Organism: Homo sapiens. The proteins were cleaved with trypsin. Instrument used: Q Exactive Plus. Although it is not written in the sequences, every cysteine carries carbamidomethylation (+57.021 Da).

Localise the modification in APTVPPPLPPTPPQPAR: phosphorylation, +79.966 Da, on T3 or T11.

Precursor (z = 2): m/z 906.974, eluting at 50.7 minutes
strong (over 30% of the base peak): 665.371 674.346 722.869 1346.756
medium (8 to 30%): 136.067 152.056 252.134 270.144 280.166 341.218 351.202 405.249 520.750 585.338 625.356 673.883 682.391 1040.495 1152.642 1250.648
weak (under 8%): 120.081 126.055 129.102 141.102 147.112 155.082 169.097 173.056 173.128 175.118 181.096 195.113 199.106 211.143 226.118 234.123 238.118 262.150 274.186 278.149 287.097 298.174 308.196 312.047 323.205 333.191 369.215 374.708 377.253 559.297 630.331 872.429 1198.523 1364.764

Supporting ion data: y9++ at 520.750, y12++ at 674.346 and y13++ at 722.869. Fit: T11, not T3. The peptide is APTVPPPLPPT[+79.9663]PPQPAR, with the modification on T11.

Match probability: 99%
Assigned peaks:
a2 141.102
b2 169.097
y1 175.118
internal-PT-H2O 181.096
internal-PP 195.113
internal-PT 199.106
internal-PL 211.143
internal-PQ 226.118
b3-H2O 252.134
b3 270.144
internal-PTV-H2O 280.166
internal-PTV 298.174
internal-PPL 308.196
a4 341.218
b4-H2O 351.202
b4 369.215
internal-PPPL 405.249
y9++ 520.750
y12-H3PO4++ 625.356
y6 665.371
y13-H3PO4++ 673.883
y12++ 674.346
y13++ 722.869
y9 1040.495
y11-H3PO4 1152.642
y13-H3PO4 1346.756